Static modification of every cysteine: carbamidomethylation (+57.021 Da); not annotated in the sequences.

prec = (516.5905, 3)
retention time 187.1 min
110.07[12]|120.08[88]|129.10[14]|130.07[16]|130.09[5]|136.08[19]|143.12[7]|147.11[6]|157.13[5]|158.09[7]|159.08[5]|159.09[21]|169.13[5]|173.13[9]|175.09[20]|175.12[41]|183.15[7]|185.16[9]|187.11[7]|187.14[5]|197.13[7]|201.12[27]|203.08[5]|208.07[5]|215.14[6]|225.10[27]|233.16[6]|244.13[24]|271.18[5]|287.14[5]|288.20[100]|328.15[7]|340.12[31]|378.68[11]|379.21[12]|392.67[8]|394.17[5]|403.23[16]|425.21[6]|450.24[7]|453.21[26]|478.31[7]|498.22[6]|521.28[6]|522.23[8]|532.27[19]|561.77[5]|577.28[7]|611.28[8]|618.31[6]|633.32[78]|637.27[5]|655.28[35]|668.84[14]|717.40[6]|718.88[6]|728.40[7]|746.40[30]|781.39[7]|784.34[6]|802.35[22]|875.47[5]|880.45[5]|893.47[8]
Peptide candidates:
1. SHDLW(ox)FLTEDIR | highly likely, 90%
Calculated monoisotopic mass: 1546.7416 Da
Precursor mass error: +5.2 ppm
Explained intensity: 65%
Measured neutral mass: 1546.750 Da
Order not shown by the fragments: S1-H2
Peak identities: 288.20 y2, 120.08 immonium F, 633.32 y5, 175.12 y1, 655.28 b5, 340.12 b3, 746.40 y6, 225.10 b2, 453.21 b4, 802.35 b6, 159.09 immonium W, 532.27 y4, 403.23 y3, 110.07 immonium H, 392.67 b6-18(2+), 893.47 y7, 728.40 y6-18, 158.09 y1-17, 197.13 internal LT-18, 328.15 b5(2+), 425.21 a4, 784.34 b6-18, 215.14 internal LT, 271.18 y2-17, 187.14 internal LT-28, 637.27 b5-18

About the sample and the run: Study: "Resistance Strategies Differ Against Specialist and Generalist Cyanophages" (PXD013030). Experimental condition: organism: Synechococcus; treatment: cyanophage infection. Proteolysis: trypsin. MS/MS on Q Exactive, fragmentation by HCD.